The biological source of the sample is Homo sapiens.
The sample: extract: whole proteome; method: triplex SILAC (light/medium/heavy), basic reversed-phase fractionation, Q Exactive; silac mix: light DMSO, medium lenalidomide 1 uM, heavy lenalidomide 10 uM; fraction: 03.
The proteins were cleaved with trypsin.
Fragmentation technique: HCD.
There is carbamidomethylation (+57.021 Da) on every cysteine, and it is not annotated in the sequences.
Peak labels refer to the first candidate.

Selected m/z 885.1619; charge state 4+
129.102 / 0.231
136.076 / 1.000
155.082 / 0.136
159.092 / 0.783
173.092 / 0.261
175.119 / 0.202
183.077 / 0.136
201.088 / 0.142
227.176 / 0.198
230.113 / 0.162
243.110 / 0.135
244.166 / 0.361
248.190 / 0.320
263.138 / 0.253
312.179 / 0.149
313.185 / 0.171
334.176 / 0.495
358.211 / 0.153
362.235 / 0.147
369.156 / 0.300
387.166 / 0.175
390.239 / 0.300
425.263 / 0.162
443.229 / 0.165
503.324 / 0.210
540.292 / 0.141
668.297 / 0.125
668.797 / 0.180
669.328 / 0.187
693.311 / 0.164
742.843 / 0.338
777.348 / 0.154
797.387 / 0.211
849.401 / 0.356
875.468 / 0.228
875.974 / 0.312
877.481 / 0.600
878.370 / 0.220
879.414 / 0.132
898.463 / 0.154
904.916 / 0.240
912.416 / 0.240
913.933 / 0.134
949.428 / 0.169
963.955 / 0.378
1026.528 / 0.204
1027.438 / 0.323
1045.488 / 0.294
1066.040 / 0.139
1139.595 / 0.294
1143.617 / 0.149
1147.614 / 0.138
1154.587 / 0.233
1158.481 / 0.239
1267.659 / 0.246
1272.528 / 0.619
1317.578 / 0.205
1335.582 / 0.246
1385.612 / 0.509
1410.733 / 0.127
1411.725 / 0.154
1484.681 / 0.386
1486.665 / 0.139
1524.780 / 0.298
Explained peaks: 136.076 [immonium Y], 155.082 [int(GP)], 159.092 [immonium W], 173.092 [a2], 175.119 [y1], 183.077 [b2-H2O], 201.088 [b2], 230.113 [int(TQ)], 243.110 [int(QN)], 312.179 [y2], 313.185 [int(NVV)], 358.211 [int(ATKG)], 369.156 [b3-H2O], 387.166 [b3], 425.263 [y3], 443.229 [int(TQNV)], 540.292 [y4], 668.297 [b12^2], 668.797 [b12^2 isotope], 669.328 [y5], 693.311 [y11^2], 742.843 [y12^2], 797.387 [y6], 849.401 [y14^2], 904.916 [y15-NH3^2], 912.416 [y7], 963.955 [y16^2], 1027.438 [y8], 1045.488 [y17^2], 1158.481 [y9], 1272.528 [y10], 1317.578 [b12-H2O], 1335.582 [b12], 1385.612 [y11], 1484.681 [y12]
Best match: EAWATKGPSYEDLYTQNVVINMDDQEDLHR
Confidence: confident
Calculated mass: 3536.6154 Da | Intensity explained: 59% | From protein: General transcription factor IIE subunit 1 (GTF2E1, P29083) | Position in protein: 237-266 | Protein's organism: Homo sapiens | Residues the ladder does not order: E1-A2, A4-D12, T15-Q16, N17-V18